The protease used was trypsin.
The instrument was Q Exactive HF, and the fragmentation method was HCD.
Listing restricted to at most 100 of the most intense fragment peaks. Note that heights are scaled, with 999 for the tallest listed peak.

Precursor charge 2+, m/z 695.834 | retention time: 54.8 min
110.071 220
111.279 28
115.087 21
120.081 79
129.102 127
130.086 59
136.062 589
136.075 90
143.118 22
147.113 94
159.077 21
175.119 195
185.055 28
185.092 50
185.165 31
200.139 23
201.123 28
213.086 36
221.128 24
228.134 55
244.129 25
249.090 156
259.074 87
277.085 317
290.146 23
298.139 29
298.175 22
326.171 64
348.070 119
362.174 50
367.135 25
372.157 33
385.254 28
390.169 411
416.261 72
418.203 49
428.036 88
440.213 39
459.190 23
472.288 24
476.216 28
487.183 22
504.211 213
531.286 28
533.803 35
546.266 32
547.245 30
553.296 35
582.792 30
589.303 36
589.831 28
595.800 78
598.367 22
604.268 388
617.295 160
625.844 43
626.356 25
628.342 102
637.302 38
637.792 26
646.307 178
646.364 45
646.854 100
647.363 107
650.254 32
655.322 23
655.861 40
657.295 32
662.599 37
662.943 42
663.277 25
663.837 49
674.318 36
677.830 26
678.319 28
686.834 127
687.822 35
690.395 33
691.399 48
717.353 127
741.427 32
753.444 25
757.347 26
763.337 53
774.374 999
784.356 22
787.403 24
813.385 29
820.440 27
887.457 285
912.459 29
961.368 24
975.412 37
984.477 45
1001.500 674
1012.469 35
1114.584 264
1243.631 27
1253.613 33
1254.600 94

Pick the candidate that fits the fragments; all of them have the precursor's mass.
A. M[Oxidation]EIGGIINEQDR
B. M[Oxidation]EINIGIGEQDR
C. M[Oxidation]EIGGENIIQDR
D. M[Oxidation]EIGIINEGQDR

B. The number of matched b and y ions is 13 for A, 17 for B, 11 for C and 10 for D.

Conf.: near certain
Marked peaks: {"175.12": "y1", "200.14": "int(IN-CO)", "213.09": "b2-CH4SO", "228.13": "int(IN)", "249.09": "a2", "259.07": "b2-H2O", "277.09": "b2", "290.15": "y2", "326.17": "b3-CH4SO", "362.17": "a3", "372.16": "b3-H2O", "390.17": "b3", "418.20": "y3", "440.21": "b4-CH4SO", "476.22": "a4", "487.18": "b4-NH3", "504.21": "b4", "547.25": "y4", "553.30": "b5-CH4SO", "589.30": "a5", "604.27": "y5", "617.30": "b5", "657.30": "b6-NH3", "663.84": "precursor-CH4SO++", "674.32": "b6", "686.83": "precursor-H2O++", "717.35": "y6", "757.35": "y7-NH3", "774.37": "y7", "787.40": "b7", "887.46": "y8", "984.48": "y9-NH3", "1001.50": "y9", "1114.58": "y10", "1243.63": "y11"}